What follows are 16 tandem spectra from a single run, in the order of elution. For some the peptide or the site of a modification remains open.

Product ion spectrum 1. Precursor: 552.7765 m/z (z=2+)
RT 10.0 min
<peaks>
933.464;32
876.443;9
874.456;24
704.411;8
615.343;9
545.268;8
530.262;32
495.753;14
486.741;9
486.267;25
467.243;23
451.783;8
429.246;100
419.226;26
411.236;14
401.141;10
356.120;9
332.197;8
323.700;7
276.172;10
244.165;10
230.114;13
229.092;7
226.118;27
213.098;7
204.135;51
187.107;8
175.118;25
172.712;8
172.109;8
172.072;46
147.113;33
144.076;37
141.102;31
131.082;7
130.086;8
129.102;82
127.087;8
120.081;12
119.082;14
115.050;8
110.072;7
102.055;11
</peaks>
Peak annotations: [(147.113, "y(1) +K"), (204.135, "y(2) +G"), (332.197, "y(3) +Q"), (429.246, "y(4) +P"), (704.411, "y(6) +FK"), (933.464, "y(9) +GGD"), (467.243, "y(9)++"), (495.753, "y(10)++ +G"), (115.050, "b(1) +(cam)-G"), (172.072, "b(2) +G"), (229.092, "b(3) +G"), (401.141, "b(5) +GD"), (129.102, "y(1)-H2O"), (130.086, "y(1)-NH3"), (187.107, "y(2)-NH3"), (411.236, "y(4)-H2O"), (486.741, "y(10)-H2O++"), (144.076, "a(2)"), (226.118, "internal-PQ"), (276.172, "internal-FK"), (120.081, "F immonium")]
Rank 1: (cam)-GGGGDFKPQGK
Est. probability: 75%

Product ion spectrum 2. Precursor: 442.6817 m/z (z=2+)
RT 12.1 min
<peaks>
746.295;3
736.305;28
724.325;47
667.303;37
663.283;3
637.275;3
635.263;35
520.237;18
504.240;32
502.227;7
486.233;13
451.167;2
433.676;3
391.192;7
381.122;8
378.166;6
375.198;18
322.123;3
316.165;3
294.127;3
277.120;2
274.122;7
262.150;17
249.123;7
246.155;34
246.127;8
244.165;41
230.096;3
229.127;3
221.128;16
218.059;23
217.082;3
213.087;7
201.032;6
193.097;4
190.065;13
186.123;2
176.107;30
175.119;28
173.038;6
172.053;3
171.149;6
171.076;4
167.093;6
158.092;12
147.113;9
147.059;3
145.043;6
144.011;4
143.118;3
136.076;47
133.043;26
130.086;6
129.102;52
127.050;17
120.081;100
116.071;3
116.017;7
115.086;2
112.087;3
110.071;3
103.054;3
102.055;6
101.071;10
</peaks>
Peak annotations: [(175.119, "y(1) +R"), (246.155, "y(2) +A"), (375.198, "y(3) +E"), (504.240, "y(4) +E"), (667.303, "y(5) +Y"), (724.325, "y(6) +G"), (218.059, "b(2) +C(cam)G"), (381.122, "b(3) +Y"), (158.092, "y(1)-NH3"), (229.127, "y(2)-NH3"), (486.233, "y(4)-H2O"), (133.043, "a(1)"), (190.065, "a(2)"), (433.676, "prec-H2O++"), (102.055, "E immonium"), (112.087, "R-NH3 immonium"), (136.076, "Y immonium")]
Rank 1: C(cam)GYEEAR
Est. probability: 99%
Bonds covered: 6 of 6
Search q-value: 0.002
Residues whose order the peaks leave open: none

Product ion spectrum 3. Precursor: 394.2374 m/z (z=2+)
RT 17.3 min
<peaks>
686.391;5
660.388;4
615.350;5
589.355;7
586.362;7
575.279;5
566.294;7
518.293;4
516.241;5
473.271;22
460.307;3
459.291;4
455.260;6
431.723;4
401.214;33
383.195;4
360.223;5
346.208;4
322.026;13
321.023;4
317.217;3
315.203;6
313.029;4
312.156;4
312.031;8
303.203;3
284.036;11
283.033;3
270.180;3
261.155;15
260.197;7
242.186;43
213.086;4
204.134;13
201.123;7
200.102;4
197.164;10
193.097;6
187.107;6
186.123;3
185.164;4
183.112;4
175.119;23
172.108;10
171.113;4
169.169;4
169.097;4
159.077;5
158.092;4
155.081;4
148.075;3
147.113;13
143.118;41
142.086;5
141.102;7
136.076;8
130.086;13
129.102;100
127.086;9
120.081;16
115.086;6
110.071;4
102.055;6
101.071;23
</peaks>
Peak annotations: [(147.113, "y(1) +K"), (204.134, "y(2) +G"), (317.217, "y(3) +L"), (459.291, "y(5) +AA"), (201.123, "b(2) +TV"), (129.102, "y(1)-H2O"), (130.086, "y(1)-NH3"), (186.123, "y(2)-H2O"), (187.107, "y(2)-NH3"), (183.112, "b(2)-H2O"), (312.156, "b(3)-NH3"), (383.195, "b(4)-NH3"), (101.071, "Q immonium")]
Rank 1: TVQAALGK
Est. probability: 50%

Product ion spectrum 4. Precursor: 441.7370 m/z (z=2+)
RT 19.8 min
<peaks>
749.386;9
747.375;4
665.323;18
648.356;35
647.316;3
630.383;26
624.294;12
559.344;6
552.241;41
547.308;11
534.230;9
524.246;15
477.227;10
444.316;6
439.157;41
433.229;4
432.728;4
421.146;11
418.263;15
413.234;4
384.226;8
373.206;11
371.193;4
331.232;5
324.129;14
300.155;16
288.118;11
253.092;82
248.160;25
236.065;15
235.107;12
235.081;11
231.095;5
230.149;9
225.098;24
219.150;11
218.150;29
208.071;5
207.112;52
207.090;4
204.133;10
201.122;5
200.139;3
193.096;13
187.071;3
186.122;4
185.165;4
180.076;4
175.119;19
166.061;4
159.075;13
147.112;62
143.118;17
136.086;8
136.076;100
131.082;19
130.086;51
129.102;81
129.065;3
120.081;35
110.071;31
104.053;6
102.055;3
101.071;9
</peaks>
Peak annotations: [(147.112, "y(1) +K"), (218.150, "y(2) +A"), (331.232, "y(3) +I"), (444.316, "y(4) +I"), (559.344, "y(5) +D"), (187.071, "b(1) +(cam)-E"), (324.129, "b(2) +H"), (439.157, "b(3) +D"), (552.241, "b(4) +I"), (665.323, "b(5) +I"), (129.102, "y(1)-H2O"), (130.086, "y(1)-NH3"), (200.139, "y(2)-H2O"), (201.122, "y(2)-NH3"), (421.146, "b(3)-H2O"), (534.230, "b(4)-H2O"), (647.316, "b(5)-H2O"), (159.075, "a(1)"), (524.246, "a(4)"), (432.728, "prec-H2O++"), (102.055, "E immonium"), (110.071, "H immonium")]
Rank 1: (cam)-EHDIIAK
Est. probability: 75%

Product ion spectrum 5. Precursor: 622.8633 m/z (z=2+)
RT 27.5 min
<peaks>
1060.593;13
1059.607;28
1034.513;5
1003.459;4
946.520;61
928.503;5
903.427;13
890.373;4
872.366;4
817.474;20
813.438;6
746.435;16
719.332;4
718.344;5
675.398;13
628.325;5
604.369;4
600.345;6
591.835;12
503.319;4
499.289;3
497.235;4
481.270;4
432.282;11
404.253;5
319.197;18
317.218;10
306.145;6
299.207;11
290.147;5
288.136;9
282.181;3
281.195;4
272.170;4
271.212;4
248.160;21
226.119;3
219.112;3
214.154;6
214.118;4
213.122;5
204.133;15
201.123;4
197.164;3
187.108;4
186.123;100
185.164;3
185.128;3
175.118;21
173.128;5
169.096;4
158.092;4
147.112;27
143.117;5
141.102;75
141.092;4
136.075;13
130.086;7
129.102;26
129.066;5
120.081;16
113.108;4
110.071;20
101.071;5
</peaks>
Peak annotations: [(147.112, "y(1) +K"), (248.160, "y(2) +T"), (319.197, "y(3) +A"), (432.282, "y(4) +L"), (503.319, "y(5) +A"), (604.369, "y(6) +T"), (675.398, "y(7) +A"), (746.435, "y(8) +A"), (817.474, "y(9) +A"), (946.520, "y(10) +E"), (1059.607, "y(11) +L"), (186.123, "b(1) +(cam)-K"), (299.207, "b(2) +L"), (499.289, "b(4) +EA"), (813.438, "b(8)"), (129.102, "y(1)-H2O"), (130.086, "y(1)-NH3"), (928.503, "y(10)-H2O"), (281.195, "b(2)-H2O"), (282.181, "b(2)-NH3"), (481.270, "b(4)-H2O"), (271.212, "a(2)"), (185.128, "internal-AL"), (214.118, "internal-AAA")]
Rank 1: (cam)-KLEAAATALATK
Est. probability: 85%
Bonds covered: 11 of 11
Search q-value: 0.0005
Residues whose order the peaks leave open: none

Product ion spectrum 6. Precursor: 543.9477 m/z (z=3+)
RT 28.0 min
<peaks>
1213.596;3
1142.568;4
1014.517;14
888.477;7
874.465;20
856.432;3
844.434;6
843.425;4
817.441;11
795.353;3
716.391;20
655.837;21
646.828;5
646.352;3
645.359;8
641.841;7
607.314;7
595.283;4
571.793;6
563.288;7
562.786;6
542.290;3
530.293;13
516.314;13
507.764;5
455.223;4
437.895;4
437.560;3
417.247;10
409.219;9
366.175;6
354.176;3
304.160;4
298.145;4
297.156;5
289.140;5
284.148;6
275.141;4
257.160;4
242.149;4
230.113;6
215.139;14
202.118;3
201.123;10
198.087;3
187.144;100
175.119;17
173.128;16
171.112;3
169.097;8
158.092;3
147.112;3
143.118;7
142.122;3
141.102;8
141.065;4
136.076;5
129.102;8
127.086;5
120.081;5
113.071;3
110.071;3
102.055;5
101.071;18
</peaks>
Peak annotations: [(175.119, "y(1) +R"), (304.160, "y(2) +E"), (417.247, "y(3) +L"), (516.314, "y(4) +V"), (645.359, "y(5) +E"), (716.391, "y(6) +A"), (817.441, "y(7) +T"), (409.219, "y(7)++"), (874.465, "y(8) +G"), (215.139, "b(2) +TL"), (1213.596, "b(12)"), (158.092, "y(1)-NH3"), (187.144, "a(2)"), (141.102, "internal-PA-CO"), (169.097, "internal-PA"), (230.113, "internal-GTA"), (297.156, "internal-PAQ"), (354.176, "internal-PAQG"), (101.071, "Q immonium"), (102.055, "E immonium")]
Rank 1: TLPAQGM(cam)GTAEVLER
Est. probability: 20%
Also possible: (cam)-TLPAQGMGTAEVLER [15%]
The peaks do not settle the modification site.

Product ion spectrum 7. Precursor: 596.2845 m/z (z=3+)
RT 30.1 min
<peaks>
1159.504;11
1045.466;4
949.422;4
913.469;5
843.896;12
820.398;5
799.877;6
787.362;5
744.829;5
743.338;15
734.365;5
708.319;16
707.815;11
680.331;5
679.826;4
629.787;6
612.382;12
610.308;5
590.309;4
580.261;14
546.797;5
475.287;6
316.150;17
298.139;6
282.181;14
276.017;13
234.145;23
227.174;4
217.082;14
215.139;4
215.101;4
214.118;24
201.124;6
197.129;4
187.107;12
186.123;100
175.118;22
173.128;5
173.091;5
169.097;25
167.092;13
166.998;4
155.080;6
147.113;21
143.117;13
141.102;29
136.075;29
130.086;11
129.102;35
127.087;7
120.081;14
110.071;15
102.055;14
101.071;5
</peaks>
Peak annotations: [(147.113, "y(1) +K"), (234.145, "y(2) +S"), (475.287, "y(5) +AGI"), (590.309, "y(6) +D"), (1045.466, "y(9) +TC(cam)H(cam)"), (1159.504, "y(10) +N"), (580.261, "y(10)++"), (629.787, "y(11)++ +V"), (787.362, "y(14)++ +TDV"), (214.118, "b(2) +NV"), (129.102, "y(1)-H2O"), (130.086, "y(1)-NH3"), (298.139, "b(3)-NH3"), (610.308, "b(6)-H2O"), (186.123, "a(2)"), (316.150, "internal-VTD"), (110.071, "H immonium")]
Rank 1: NVTDVVNTC(cam)H(cam)DAGISK
Est. probability: 75%

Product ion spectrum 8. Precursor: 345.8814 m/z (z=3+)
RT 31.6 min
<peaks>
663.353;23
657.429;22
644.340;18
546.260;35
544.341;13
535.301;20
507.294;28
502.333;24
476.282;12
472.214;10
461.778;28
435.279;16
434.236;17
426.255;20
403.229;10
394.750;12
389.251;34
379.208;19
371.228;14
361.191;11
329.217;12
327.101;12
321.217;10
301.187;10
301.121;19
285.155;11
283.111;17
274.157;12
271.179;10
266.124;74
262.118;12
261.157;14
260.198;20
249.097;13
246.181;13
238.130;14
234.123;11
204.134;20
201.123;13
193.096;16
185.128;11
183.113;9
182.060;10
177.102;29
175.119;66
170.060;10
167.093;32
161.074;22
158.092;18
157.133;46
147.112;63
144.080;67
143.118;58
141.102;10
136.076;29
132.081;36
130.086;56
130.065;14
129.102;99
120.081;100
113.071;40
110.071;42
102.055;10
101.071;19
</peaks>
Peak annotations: [(147.112, "y(1) +K"), (260.198, "y(2) +I"), (544.341, "y(5) +GVQ"), (657.429, "y(6) +L"), (329.217, "y(6)++"), (426.255, "y(7)++ +H(cam)"), (461.778, "y(8)++ +A"), (185.128, "b(2) +LA"), (379.208, "b(3) +H(cam)"), (129.102, "y(1)-H2O"), (130.086, "y(1)-NH3"), (371.228, "y(3)-NH3"), (157.133, "a(2)"), (285.155, "internal-GVQ"), (101.071, "Q immonium"), (110.071, "H immonium")]
Rank 1: LAH(cam)LGVQIK
Est. probability: 90%
Bonds covered: 6 of 8
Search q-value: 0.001
Residues whose order the peaks leave open: G5-Q7

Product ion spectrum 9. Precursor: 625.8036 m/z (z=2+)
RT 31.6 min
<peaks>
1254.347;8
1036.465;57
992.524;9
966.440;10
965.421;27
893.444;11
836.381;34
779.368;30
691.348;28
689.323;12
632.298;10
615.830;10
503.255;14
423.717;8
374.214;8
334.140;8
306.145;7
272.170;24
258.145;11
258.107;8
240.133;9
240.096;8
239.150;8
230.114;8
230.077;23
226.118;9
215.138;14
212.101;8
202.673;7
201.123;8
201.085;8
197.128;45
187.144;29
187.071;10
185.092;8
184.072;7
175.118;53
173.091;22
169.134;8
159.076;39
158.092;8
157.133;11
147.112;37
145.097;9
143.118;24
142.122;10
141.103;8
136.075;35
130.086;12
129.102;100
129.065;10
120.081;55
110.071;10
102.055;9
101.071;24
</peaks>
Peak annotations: [(175.118, "y(1) +R"), (374.214, "y(3) +AQ"), (503.255, "y(4) +E"), (632.298, "y(5) +E"), (779.368, "y(6) +F"), (965.421, "y(7) +E(cam)"), (1036.465, "y(8) +A"), (215.138, "b(2) +LT"), (158.092, "y(1)-NH3"), (197.128, "b(2)-H2O"), (187.144, "a(2)"), (101.071, "Q immonium"), (102.055, "E immonium"), (120.081, "F immonium")]
Rank 1: LTAE(cam)FEEAQR
Est. probability: 60%
Also possible: LTAEFE(cam)EAQR [15%]
The peaks do not settle the modification site.

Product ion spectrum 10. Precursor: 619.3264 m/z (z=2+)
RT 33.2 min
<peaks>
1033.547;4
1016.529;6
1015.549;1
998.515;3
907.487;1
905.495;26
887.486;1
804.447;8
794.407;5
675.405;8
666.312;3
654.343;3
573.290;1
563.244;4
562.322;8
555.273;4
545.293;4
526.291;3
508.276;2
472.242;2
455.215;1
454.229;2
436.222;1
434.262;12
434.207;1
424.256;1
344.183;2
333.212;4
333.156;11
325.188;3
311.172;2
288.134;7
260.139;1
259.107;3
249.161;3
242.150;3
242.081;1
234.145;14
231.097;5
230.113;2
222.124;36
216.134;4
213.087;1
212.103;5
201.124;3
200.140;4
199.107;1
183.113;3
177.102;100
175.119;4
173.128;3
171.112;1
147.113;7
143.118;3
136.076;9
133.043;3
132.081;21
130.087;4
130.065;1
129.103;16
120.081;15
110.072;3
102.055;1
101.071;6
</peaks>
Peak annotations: [(147.113, "y(1) +K"), (234.145, "y(2) +S"), (333.212, "y(3) +V"), (434.262, "y(4) +T"), (562.322, "y(5) +Q"), (675.405, "y(6) +I"), (804.447, "y(7) +E"), (905.495, "y(8) +T"), (1033.547, "y(9) +Q"), (333.156, "b(2) +(cam)-FQ"), (434.207, "b(3) +T"), (563.244, "b(4) +E"), (129.103, "y(1)-H2O"), (130.087, "y(1)-NH3"), (216.134, "y(2)-H2O"), (545.293, "y(5)-NH3"), (887.486, "y(8)-H2O"), (1015.549, "y(9)-H2O"), (1016.529, "y(9)-NH3"), (508.276, "y(9)-H2O++"), (177.102, "a(1)"), (173.128, "internal-TV-CO"), (183.113, "internal-TV-H2O"), (201.124, "internal-TV"), (212.103, "internal-QT-H2O"), (213.087, "internal-TE-H2O"), (230.113, "internal-QT"), (231.097, "internal-TE"), (242.150, "internal-IQ"), (344.183, "internal-TEI"), (472.242, "internal-QTEI"), (101.071, "Q immonium"), (102.055, "E immonium"), (120.081, "F immonium")]
Rank 1: (cam)-FQTEIQTVSK
Est. probability: 85%
Bonds covered: 9 of 9
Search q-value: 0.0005
Residues whose order the peaks leave open: none

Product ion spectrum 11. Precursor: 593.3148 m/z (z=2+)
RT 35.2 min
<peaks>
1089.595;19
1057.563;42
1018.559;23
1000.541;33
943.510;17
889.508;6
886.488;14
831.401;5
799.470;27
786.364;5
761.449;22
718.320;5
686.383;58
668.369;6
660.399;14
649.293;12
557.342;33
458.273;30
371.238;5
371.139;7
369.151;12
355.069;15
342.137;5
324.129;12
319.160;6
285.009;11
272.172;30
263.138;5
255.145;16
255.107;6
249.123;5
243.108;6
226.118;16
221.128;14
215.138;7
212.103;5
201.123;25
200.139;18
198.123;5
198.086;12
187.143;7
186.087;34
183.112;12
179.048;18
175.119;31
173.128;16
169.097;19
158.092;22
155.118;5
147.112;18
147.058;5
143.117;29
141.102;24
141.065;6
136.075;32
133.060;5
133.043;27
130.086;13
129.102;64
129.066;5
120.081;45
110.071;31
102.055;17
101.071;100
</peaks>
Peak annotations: [(175.119, "y(1) +R"), (272.172, "y(2) +P"), (371.238, "y(3) +V"), (458.273, "y(4) +S"), (557.342, "y(5) +V"), (686.383, "y(6) +E"), (799.470, "y(7) +I"), (886.488, "y(8) +S"), (943.510, "y(9) +G"), (1000.541, "y(10) +G"), (1057.563, "y(11) +G"), (129.066, "b(1) +(cam)-A"), (186.087, "b(2) +G"), (243.108, "b(3) +G"), (255.145, "y(2)-NH3"), (668.369, "y(6)-H2O"), (369.151, "b(5)-H2O"), (101.071, "a(1)"), (158.092, "a(2)"), (173.128, "internal-SI-CO"), (183.112, "internal-SI-H2O"), (201.123, "internal-SI"), (102.055, "E immonium")]
Rank 1: (cam)-AGGGSIEVSVPR
Est. probability: 85%
Bonds covered: 11 of 11
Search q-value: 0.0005
Residues whose order the peaks leave open: none

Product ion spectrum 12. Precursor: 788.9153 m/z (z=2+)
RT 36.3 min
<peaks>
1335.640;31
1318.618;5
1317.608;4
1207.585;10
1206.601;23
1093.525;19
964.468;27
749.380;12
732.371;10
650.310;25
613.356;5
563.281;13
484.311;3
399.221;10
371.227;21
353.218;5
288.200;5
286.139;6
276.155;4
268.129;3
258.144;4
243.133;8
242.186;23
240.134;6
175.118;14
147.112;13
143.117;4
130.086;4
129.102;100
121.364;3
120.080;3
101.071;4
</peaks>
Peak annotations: [(147.112, "y(1) +K"), (276.155, "y(2) +E"), (563.281, "y(4) +C(pam)L"), (650.310, "y(5) +S"), (749.380, "y(6) +V"), (964.468, "y(8) +SQ"), (1093.525, "y(9) +E"), (1206.601, "y(10) +L"), (1335.640, "y(11) +E"), (732.371, "y(12)++ +K"), (242.186, "b(2) +LK"), (371.227, "b(3) +E"), (484.311, "b(4) +L"), (613.356, "b(5) +E"), (129.102, "y(1)-H2O"), (130.086, "y(1)-NH3"), (258.144, "y(2)-H2O"), (1318.618, "y(11)-NH3"), (353.218, "b(3)-H2O"), (243.133, "internal-EL"), (101.071, "Q immonium")]
Rank 1: LKELESQVSC(pam)LEK
Est. probability: 75%

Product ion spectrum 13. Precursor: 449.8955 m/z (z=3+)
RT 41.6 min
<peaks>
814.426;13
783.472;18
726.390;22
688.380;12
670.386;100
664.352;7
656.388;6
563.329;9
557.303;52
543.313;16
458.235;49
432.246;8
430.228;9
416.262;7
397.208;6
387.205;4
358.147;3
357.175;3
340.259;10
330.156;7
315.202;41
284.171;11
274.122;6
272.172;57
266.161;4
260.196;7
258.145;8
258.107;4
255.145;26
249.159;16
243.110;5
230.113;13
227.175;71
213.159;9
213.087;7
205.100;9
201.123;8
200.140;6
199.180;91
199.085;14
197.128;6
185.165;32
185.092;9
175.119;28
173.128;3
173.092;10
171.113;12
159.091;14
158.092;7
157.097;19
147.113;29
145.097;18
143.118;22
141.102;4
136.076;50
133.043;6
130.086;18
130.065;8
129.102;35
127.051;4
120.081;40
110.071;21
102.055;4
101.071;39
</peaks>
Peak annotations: [(147.113, "y(1) +K"), (284.171, "y(2) +H"), (814.426, "y(7)"), (258.107, "b(2) +(cam)-AE"), (129.102, "y(1)-H2O"), (130.086, "y(1)-NH3"), (266.161, "y(2)-H2O"), (101.071, "a(1)"), (230.113, "a(2)"), (102.055, "E immonium"), (110.071, "H immonium"), (133.043, "C(cam) immonium"), (136.076, "Y immonium")]
Rank 1: (cam)-AEYLGSC(cam)LLHK
Est. probability: 35%

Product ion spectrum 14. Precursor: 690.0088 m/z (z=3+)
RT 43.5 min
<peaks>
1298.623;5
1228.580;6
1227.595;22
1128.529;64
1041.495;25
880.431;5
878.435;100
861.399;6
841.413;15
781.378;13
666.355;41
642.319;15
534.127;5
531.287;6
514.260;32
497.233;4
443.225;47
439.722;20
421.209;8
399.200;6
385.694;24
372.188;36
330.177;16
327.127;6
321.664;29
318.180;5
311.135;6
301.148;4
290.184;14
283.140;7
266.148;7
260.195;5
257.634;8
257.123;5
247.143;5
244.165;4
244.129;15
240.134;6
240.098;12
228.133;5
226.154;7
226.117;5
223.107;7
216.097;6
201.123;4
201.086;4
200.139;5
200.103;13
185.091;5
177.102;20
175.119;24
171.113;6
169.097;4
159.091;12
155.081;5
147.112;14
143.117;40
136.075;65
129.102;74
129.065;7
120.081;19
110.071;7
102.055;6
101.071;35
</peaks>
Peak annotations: [(175.119, "y(1) +R"), (666.355, "y(5)"), (781.378, "y(6) +D"), (878.435, "y(7) +P"), (439.722, "y(7)++"), (1041.495, "y(8) +Y"), (1128.529, "y(9) +S"), (1227.595, "y(10) +V"), (1298.623, "y(11) +A"), (244.129, "b(2) +(cam)-VS"), (301.148, "b(3) +G"), (372.188, "b(4) +A"), (443.225, "b(5) +A"), (514.260, "b(6) +A"), (642.319, "b(7) +Q"), (841.413, "b(9) +QA"), (861.399, "y(7)-NH3"), (226.117, "b(2)-H2O"), (283.140, "b(3)-H2O"), (129.102, "a(1)"), (129.065, "internal-GA"), (143.117, "internal-AV-CO"), (171.113, "internal-AV"), (200.103, "internal-AQ"), (200.139, "internal-NL-CO"), (216.097, "internal-SGA"), (228.133, "internal-NL"), (257.123, "internal-QQ"), (327.127, "internal-PDN"), (399.200, "internal-AAQQ"), (421.209, "internal-AVSY"), (101.071, "Q immonium"), (136.075, "Y immonium")]
Rank 1: (cam)-VSGAAAQQAVSYPDNLTYR
Est. probability: 70%

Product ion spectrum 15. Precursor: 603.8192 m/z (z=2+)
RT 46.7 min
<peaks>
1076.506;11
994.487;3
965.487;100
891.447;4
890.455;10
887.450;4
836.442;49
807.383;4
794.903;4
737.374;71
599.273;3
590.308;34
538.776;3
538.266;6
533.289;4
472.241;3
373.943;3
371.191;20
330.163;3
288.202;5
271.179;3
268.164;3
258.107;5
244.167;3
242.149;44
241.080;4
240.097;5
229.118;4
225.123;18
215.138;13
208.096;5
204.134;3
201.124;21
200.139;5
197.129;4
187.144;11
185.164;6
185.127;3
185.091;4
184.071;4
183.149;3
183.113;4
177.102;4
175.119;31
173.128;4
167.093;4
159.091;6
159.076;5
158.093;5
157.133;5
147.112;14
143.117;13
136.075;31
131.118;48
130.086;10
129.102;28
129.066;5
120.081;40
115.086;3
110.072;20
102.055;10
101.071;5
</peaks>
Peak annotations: [(175.119, "y(1) +R"), (288.202, "y(2) +I"), (533.289, "y(4) +C(pam)A"), (590.308, "y(5) +G"), (737.374, "y(6) +F"), (836.442, "y(7) +V"), (965.487, "y(8) +E"), (242.149, "b(2) +LQ"), (371.191, "b(3) +E"), (158.093, "y(1)-NH3"), (271.179, "y(2)-NH3"), (538.266, "y(9)-H2O++"), (225.123, "b(2)-NH3"), (157.133, "internal-AI-CO"), (185.127, "internal-AI"), (201.124, "internal-EV-CO"), (229.118, "internal-EV"), (240.097, "internal-QE-H2O"), (258.107, "internal-QE"), (101.071, "Q immonium"), (102.055, "E immonium"), (120.081, "F immonium")]
Rank 1: LQEVFGC(pam)AIR
Est. probability: 75%

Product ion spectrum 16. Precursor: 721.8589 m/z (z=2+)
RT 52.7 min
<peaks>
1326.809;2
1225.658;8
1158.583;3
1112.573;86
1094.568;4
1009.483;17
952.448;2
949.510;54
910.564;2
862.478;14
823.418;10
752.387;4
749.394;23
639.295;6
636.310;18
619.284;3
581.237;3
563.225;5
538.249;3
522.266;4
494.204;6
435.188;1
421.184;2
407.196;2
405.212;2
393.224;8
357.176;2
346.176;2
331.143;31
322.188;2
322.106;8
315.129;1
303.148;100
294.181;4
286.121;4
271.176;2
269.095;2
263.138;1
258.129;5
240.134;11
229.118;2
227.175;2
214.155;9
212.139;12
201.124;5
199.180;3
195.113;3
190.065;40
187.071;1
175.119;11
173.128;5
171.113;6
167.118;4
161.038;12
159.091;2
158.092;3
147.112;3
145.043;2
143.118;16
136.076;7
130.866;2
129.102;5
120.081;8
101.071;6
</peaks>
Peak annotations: [(175.119, "y(1) +R"), (322.188, "y(2) +F"), (393.224, "y(3) +A"), (522.266, "y(4) +E"), (636.310, "y(5) +N"), (749.394, "y(6) +I"), (862.478, "y(7) +L"), (949.510, "y(8) +S"), (1112.573, "y(9) +Y"), (1225.658, "y(10) +L"), (331.143, "b(2) +(cam)-C(cam)L"), (494.204, "b(3) +Y"), (581.237, "b(4) +S"), (158.092, "y(1)-NH3"), (619.284, "y(5)-NH3"), (1094.568, "y(9)-H2O"), (563.225, "b(4)-H2O"), (190.065, "a(1)"), (303.148, "a(2)"), (173.128, "internal-SL-CO"), (199.180, "internal-LI-CO"), (201.124, "internal-SL"), (227.175, "internal-LI"), (315.129, "internal-NEA"), (357.176, "internal-INE"), (120.081, "F immonium"), (136.076, "Y immonium")]
Rank 1: (cam)-C(cam)LYSLINEAFR
Est. probability: 70%

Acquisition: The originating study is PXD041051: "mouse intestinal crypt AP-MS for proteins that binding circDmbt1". The sample derives from Mus musculus. Experimental condition: material: intestinal crypt protein extract; treatment: circDmbt1 RNA probe pull-down; extract: biotin RNA probe pull-down eluate. The peptides come from proteins digested with trypsin. Spectra were acquired by HCD fragmentation; the instrument was Q Exactive.